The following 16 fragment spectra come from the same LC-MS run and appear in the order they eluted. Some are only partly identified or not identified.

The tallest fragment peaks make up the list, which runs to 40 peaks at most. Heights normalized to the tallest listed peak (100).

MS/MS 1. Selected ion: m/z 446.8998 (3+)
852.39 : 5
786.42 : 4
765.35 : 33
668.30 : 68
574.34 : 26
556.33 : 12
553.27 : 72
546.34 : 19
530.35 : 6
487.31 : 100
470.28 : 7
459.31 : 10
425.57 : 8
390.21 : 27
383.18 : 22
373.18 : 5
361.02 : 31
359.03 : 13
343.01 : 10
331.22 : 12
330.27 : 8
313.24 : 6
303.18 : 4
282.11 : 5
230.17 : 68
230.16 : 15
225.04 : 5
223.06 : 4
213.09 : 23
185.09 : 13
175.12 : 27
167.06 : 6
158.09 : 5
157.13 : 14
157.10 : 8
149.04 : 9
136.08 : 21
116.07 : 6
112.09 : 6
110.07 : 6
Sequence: K[TMT6plex]ESPDYSQR - good; else [TMT6plex]-KESPDYSQR - speculative
Positional isomers that this scan does not fully resolve.
Chemical formula: C54[13C]4H92N15[15N]O20; Calculated mass: 1337.6778 Da; Observed mass: 1337.678 Da
Peak assignments (first sequence):
mz,ion
175.12,y1
303.18,y2
390.21,y3
553.27,y4
668.30,y5
765.35,y6
383.18,y6^2
852.39,y7
487.31,b2
574.34,b3
786.42,b5
158.09,y1-NH3
373.18,y3-NH3
470.28,b2-NH3
556.33,b3-H2O
330.27,a1
459.31,a2
546.34,a3
157.10,int(SP-CO)
185.09,int(SP)
213.09,int(PD)
112.09,imm. R-NH3
136.08,imm. Y
230.17,tag ion

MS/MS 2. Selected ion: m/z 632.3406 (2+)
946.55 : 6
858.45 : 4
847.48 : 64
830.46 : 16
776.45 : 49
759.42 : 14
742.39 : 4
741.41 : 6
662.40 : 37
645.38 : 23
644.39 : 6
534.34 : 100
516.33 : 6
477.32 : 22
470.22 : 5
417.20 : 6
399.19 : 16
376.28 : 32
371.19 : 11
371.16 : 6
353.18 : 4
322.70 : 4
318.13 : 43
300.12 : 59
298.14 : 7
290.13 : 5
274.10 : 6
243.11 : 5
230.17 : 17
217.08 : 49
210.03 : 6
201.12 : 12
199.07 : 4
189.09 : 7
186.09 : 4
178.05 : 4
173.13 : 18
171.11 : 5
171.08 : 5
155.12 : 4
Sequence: TDTVANQGTK[TMT6plex] - firm
Chemical formula: C49[13C]4H91N14[15N]O20; Calculated mass: 1262.6669 Da; Observed mass: 1262.667 Da
Peak assignments:
mz,ion
376.28,y1
477.32,y2
534.34,y3
662.40,y4
776.45,y5
847.48,y6
946.55,y7
217.08,b2
318.13,b3
417.20,b4
516.33,y3-H2O
644.39,y4-H2O
645.38,y4-NH3
759.42,y5-NH3
830.46,y6-NH3
199.07,b2-H2O
300.12,b3-H2O
399.19,b4-H2O
470.22,b5-H2O
189.09,a2
290.13,a3
171.11,int(VA)
173.13,int(TV-CO)
186.09,int(AN)
201.12,int(TV)
243.11,int(NQ)
230.17,tag ion

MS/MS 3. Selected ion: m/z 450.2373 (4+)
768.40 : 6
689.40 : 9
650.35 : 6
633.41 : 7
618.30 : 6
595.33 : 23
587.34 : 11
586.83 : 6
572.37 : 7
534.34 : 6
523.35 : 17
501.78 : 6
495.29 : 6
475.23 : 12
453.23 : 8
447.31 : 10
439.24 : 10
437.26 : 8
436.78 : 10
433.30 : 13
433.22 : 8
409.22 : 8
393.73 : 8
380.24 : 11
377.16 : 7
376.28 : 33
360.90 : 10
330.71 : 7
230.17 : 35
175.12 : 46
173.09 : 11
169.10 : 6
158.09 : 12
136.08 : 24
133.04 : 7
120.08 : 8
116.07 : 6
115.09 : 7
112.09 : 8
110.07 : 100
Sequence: [TMT6plex]-K[TMT6plex]GN[Deamidated]NESYHYAR - good; else [TMT6plex]-K[TMT6plex]GNN[Deamidated]ESYHYAR - speculative
Positional isomers that this scan does not fully resolve.
Chemical formula: C73[13C]8H122N20[15N]2O24; Calculated mass: 1796.9211 Da; Observed mass: 1796.920 Da
Peak assignments (first sequence):
mz,ion
175.12,y1
409.22,y3
380.24,b3^2
437.26,b4^2
501.78,b5^2
158.09,y1-NH3
110.07,imm. H
112.09,imm. R-NH3
136.08,imm. Y
230.17,tag ion

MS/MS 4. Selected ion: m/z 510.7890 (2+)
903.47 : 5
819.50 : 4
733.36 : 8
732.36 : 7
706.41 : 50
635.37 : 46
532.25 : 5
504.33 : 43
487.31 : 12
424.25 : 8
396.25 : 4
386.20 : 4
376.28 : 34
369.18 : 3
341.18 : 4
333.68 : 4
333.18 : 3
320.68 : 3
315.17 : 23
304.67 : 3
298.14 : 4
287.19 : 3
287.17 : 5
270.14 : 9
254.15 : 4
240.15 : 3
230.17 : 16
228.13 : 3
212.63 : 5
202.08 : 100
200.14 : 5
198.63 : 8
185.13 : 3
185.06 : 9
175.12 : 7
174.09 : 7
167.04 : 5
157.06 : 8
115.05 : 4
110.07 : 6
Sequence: SNIAMQK[TMT6plex] - firm
Chemical formula: C40[13C]4H78N11[15N]O13S; Calculated mass: 1019.5637 Da; Observed mass: 1019.563 Da
Peak assignments:
mz,ion
376.28,y1
504.33,y2
635.37,y3
706.41,y4
819.50,y5
202.08,b2
315.17,b3
386.20,b4
487.31,y2-NH3
185.06,b2-NH3
298.14,b3-NH3
369.18,b4-NH3
174.09,a2
287.17,a3
185.13,int(IA)
200.14,int(NI-CO)
228.13,int(NI)
230.17,tag ion

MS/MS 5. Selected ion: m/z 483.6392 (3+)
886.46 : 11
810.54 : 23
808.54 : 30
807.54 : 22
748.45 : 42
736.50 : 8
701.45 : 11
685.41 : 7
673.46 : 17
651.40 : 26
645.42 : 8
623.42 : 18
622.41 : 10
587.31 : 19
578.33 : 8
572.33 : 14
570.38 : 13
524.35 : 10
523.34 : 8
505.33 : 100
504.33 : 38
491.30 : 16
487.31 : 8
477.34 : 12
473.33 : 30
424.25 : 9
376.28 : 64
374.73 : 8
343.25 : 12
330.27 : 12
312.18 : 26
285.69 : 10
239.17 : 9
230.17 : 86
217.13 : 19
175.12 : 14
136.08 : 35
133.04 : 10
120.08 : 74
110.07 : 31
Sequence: K[TMT6plex]FPVPFQK[TMT6plex] - fair; else [TMT6plex]-KFPVPFQK[TMT6plex] - speculative
Positional isomers that this scan does not fully resolve.
Observed mass: 1447.896 Da
Peak assignments (first sequence):
mz,ion
376.28,y1
504.33,y2
651.40,y3
748.45,y4
374.73,y4^2
505.33,b2
701.45,b4
487.31,y2-NH3
330.27,a1
477.34,a2
673.46,a4
120.08,imm. F
230.17,tag ion

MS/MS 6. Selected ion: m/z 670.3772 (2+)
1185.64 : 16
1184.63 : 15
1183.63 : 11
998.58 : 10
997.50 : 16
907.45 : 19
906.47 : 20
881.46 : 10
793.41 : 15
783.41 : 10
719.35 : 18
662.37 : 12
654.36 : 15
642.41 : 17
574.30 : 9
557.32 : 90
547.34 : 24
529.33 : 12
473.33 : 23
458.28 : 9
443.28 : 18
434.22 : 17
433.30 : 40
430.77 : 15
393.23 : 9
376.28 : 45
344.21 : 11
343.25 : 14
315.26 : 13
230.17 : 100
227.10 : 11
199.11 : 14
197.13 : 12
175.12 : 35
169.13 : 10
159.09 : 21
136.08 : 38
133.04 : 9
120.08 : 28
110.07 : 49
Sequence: [TMT6plex]-IGFMNN[Deamidated]GK[TMT6plex] - good
Chemical formula: C54[13C]8H100N12[15N]2O16S; Calculated mass: 1338.7372 Da; Observed mass: 1338.740 Da
Peak assignments:
mz,ion
376.28,y1
433.30,y2
662.37,y4
793.41,y5
997.50,y7
343.25,b1
547.34,b3
907.45,b6
529.33,b3-H2O
315.26,a1
120.08,imm. F
230.17,tag ion

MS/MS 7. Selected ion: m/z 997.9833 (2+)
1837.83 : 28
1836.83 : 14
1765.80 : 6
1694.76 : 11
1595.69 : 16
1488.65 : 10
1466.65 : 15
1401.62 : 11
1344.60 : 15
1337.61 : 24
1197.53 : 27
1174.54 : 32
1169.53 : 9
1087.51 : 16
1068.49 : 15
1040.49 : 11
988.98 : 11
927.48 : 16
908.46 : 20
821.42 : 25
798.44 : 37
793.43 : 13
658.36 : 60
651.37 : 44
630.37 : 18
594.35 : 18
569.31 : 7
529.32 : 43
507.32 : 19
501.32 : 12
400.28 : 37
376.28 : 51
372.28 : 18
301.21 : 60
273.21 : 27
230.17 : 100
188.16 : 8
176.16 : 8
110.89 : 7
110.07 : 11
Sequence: [TMT6plex]-AVEEYSC[Carbamidomethyl]EFGSMK[TMT6plex] - firm
Chemical formula: C81[13C]8H137N17[15N]2O28S2; Calculated mass: 1993.9531 Da; Observed mass: 1993.952 Da
Peak assignments:
mz,ion
376.28,y1
507.32,y2
594.35,y3
651.37,y4
798.44,y5
927.48,y6
1087.51,y7
1174.54,y8
1337.61,y9
1466.65,y10
1595.69,y11
1694.76,y12
301.21,b1
400.28,b2
529.32,b3
658.36,b4
821.42,b5
908.46,b6
1068.49,b7
1197.53,b8
1344.60,b9
1401.62,b10
1488.65,b11
273.21,a1
372.28,a2
501.32,a3
630.37,a4
793.43,a5
1040.49,a7
1169.53,a8
988.98,precursor-H2O^2
230.17,tag ion

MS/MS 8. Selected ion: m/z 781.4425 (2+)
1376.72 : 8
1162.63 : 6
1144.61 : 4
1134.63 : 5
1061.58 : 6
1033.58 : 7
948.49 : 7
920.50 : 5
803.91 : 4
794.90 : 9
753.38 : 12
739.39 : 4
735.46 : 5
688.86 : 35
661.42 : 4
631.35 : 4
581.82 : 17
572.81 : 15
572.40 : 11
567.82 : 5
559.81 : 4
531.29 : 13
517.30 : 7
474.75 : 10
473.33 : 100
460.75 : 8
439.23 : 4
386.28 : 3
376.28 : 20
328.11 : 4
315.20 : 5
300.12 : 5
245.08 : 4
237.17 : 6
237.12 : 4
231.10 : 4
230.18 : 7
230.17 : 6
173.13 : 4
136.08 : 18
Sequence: TESIVAATQWVK[TMT6plex] - speculative
Observed mass: 1560.870 Da
Peak assignments:
mz,ion
376.28,y1
661.42,y3
231.10,b2
300.12,b3-H2O
230.17,tag ion

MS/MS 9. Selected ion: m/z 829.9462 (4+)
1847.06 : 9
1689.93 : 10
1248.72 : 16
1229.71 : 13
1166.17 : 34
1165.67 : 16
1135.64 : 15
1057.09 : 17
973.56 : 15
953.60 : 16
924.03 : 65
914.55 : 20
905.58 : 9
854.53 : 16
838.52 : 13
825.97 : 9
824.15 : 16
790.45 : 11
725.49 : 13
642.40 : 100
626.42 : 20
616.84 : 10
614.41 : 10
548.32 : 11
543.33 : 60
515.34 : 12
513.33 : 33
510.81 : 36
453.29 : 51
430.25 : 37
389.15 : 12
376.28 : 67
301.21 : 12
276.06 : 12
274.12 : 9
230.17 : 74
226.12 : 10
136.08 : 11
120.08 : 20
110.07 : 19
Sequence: IC[Carbamidomethyl]DFSNASK[TMT6plex]PQTIQESTGGIVEVLHK[TMT6plex] - good
Chemical formula: C139[13C]8H240N36[15N]2O46S; Calculated mass: 3315.7539 Da; Observed mass: 3315.756 Da
Peak assignments:
mz,ion
376.28,y1
513.33,y2
626.42,y3
725.49,y4
854.53,y5
953.60,y6
274.12,b2
389.15,b3
110.07,imm. H
120.08,imm. F
230.17,tag ion

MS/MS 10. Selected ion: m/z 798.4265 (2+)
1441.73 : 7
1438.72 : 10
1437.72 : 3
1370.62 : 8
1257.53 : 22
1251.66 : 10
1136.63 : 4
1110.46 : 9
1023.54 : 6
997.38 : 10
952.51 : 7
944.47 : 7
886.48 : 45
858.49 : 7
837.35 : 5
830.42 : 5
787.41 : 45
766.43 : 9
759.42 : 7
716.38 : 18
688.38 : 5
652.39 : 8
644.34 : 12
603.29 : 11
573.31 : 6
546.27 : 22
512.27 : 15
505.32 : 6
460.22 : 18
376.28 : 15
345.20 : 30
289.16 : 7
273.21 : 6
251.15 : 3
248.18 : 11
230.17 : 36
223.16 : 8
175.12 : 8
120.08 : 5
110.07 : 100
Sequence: [TMT6plex]-N[Deamidated]DIAWNFEK[TMT6plex] - firm
Chemical formula: C68[13C]8H112N14[15N]2O21; Calculated mass: 1594.8397 Da; Observed mass: 1594.838 Da
Peak assignments:
mz,ion
376.28,y1
505.32,y2
652.39,y3
766.43,y4
952.51,y5
1023.54,y6
512.27,y6^2
1136.63,y7
1251.66,y8
345.20,b1
460.22,b2
573.31,b3
644.34,b4
830.42,b5
944.47,b6
120.08,imm. F
230.17,tag ion

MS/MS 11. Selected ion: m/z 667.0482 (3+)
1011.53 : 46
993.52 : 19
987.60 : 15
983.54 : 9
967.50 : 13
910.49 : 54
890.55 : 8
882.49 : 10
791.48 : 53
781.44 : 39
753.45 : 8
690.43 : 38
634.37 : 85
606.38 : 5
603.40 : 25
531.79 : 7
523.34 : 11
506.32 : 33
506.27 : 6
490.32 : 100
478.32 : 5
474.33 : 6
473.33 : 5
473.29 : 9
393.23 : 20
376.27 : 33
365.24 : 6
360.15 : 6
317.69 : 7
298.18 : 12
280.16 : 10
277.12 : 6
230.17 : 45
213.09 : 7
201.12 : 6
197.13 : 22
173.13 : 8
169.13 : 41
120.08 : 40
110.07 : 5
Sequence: [TMT6plex]-YIQFETPVTSINK[TMT6plex] picked at isotope +1 - firm
Chemical formula: C87[13C]8H150N18[15N]2O26; Calculated mass: 1997.1239 Da; Observed mass: 1998.123 Da (M+1 peak)
Peak assignments:
mz,ion
376.27,y1
490.32,y2
603.40,y3
690.43,y4
791.48,y5
890.55,y6
987.60,y7
393.23,b1
506.32,b2
634.37,b3
781.44,b4
910.49,b5
1011.53,b6
473.29,y2-NH3
993.52,b6-H2O
365.24,a1
478.32,a2
606.38,a3
753.45,a4
882.49,a5
983.54,a6
169.13,int(PV-CO)
173.13,int(VT-CO)
197.13,int(PV)
201.12,int(VT)
277.12,int(FE)
280.16,int(TPV-H2O)
298.18,int(TPV)
120.08,imm. F
230.17,tag ion

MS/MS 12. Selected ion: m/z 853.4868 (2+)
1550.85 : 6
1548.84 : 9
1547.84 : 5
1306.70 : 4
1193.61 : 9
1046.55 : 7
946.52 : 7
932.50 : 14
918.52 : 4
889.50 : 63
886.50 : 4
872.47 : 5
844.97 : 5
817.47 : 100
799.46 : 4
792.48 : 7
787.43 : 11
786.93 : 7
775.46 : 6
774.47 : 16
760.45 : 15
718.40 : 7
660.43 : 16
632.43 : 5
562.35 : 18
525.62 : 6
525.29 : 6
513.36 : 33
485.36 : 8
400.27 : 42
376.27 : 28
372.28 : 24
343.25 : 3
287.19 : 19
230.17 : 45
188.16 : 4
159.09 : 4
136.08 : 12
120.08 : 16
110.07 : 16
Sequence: [TMT6plex]-GIIFNN[Deamidated]GPTWK[TMT6plex] - firm
Chemical formula: C75[13C]8H126N16[15N]2O20; Calculated mass: 1704.9605 Da; Observed mass: 1704.959 Da
Peak assignments:
mz,ion
376.27,y1
562.35,y2
760.45,y4
817.47,y5
932.50,y6
1046.55,y7
1193.61,y8
1306.70,y9
287.19,b1
400.27,b2
513.36,b3
660.43,b4
774.47,b5
889.50,b6
946.52,b7
799.46,y5-H2O
872.47,b6-NH3
372.28,a2
485.36,a3
632.43,a4
918.52,a7
844.97,precursor-NH3^2
120.08,imm. F
159.09,imm. W
230.17,tag ion

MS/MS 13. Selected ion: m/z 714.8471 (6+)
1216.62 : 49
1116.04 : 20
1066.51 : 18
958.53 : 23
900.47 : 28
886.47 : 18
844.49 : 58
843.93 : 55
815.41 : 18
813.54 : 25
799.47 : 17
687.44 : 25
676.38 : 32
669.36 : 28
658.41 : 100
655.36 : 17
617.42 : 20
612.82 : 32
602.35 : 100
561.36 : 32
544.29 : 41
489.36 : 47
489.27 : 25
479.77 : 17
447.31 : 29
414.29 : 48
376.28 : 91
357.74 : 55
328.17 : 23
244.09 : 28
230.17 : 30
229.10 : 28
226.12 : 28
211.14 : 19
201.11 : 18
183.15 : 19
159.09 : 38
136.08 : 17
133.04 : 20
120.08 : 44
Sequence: [TMT6plex]-AFITHSGSHGIYEGIC[Carbamidomethyl]N[Deamidated]GVPMVMMPLFGDQMDNAK[TMT6plex] - good
Chemical formula: C182[13C]8H293N45[15N]2O55S5; Calculated mass: 4283.0388 Da; Observed mass: 4283.039 Da
Peak assignments:
mz,ion
376.28,y1
447.31,y2
676.38,y4
561.36,b3
799.47,b5
612.82,b10^2
669.36,b11^2
815.41,b13^2
843.93,b14^2
900.47,b15^2
1066.51,b18^2
1116.04,b19^2
328.17,int(VPM)
120.08,imm. F
133.04,imm. C(cam)
136.08,imm. Y
230.17,tag ion

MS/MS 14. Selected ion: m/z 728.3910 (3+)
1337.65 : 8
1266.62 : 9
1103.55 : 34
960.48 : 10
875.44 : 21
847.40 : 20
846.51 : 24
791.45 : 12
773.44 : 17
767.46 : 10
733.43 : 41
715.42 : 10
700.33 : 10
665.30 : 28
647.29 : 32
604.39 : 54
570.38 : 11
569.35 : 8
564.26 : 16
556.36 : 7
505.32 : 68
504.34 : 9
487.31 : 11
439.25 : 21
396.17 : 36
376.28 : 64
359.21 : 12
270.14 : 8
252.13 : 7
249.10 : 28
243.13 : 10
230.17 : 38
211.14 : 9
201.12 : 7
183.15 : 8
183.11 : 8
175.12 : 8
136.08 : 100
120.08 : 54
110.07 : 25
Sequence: [TMT6plex]-C[Carbamidomethyl]YFFLNAFVDTAQK[TMT6plex] picked at isotope +1 - tentative
Observed mass: 2182.151 Da (M+1 peak)
Peak assignments:
mz,ion
376.28,y1
504.34,y2
791.45,y5
700.33,b3
847.40,b4
960.48,b5
487.31,y2-NH3
773.44,y5-H2O
120.08,imm. F
136.08,imm. Y
230.17,tag ion

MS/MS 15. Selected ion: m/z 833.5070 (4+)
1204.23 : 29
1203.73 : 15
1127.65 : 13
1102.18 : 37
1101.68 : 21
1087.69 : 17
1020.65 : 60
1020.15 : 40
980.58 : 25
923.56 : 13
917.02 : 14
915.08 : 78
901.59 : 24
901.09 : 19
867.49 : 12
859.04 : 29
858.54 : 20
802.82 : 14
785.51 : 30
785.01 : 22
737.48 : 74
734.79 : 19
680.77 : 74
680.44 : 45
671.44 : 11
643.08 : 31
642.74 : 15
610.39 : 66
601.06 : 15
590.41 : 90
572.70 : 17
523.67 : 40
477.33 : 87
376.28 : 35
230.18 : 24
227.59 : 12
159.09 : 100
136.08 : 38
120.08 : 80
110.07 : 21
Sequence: [TMT6plex]-LK[TMT6plex]PGLEK[TMT6plex]DFLPLYFGWFLTK[TMT6plex] picked at isotope +2 - firm
Chemical formula: C154[13C]16H258N28[15N]4O35; Calculated mass: 3327.9811 Da; Observed mass: 3329.999 Da (M+2 peak)
Peak assignments:
mz,ion
376.28,y1
477.33,y2
590.41,y3
737.48,y4
923.56,y5
980.58,y6
1127.65,y7
785.01,b8^2
523.67,b8^3
858.54,b9^2
572.70,b9^3
915.08,b10^2
610.39,b10^3
642.74,b11^3
1020.15,b12^2
680.44,b12^3
1101.68,b13^2
734.79,b13^3
1203.73,b15^2
802.82,b15^3
120.08,imm. F
136.08,imm. Y
159.09,imm. W
643.08,b11^3 isotope
680.77,b12^3 isotope
785.51,b8^2 isotope
859.04,b9^2 isotope
1020.65,b12^2 isotope
1102.18,b13^2 isotope
1204.23,b15^2 isotope

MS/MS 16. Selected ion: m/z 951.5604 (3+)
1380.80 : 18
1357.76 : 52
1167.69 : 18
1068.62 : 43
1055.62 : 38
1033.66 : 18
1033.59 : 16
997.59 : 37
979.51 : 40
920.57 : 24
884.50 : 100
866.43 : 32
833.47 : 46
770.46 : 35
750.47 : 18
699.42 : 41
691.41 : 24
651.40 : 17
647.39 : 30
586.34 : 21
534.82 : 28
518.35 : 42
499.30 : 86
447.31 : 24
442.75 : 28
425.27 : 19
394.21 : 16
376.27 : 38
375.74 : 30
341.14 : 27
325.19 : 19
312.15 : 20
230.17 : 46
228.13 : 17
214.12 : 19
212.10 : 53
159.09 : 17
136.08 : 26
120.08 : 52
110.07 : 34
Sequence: [TMT6plex]-LNEIANLAVNVIPNLSLWEAAK[TMT6plex] picked at isotope +2 - firm
Chemical formula: C125[13C]8H218N30[15N]2O36; Calculated mass: 2849.6421 Da; Observed mass: 2851.659 Da (M+2 peak)
Peak assignments:
mz,ion
376.27,y1
447.31,y2
518.35,y3
647.39,y4
833.47,y5
1033.59,y7
1357.76,y10
586.34,b3
699.42,b4
770.46,b5
884.50,b6
997.59,b7
1068.62,b8
1167.69,b9
1380.80,b11
212.10,int(PN)
214.12,int(VN)
228.13,int(NL)
325.19,int(IPN)
159.09,imm. W
230.17,tag ion

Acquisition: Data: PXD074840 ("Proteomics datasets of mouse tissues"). Source organism: Mus musculus. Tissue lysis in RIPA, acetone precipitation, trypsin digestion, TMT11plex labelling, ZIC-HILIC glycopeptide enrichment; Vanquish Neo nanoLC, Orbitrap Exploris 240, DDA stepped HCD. The sample: strain: C57BL/6N; sex: male and female mixed in TMT set. Digestion enzyme: trypsin. Run on Orbitrap Exploris 240, fragmented with HCD.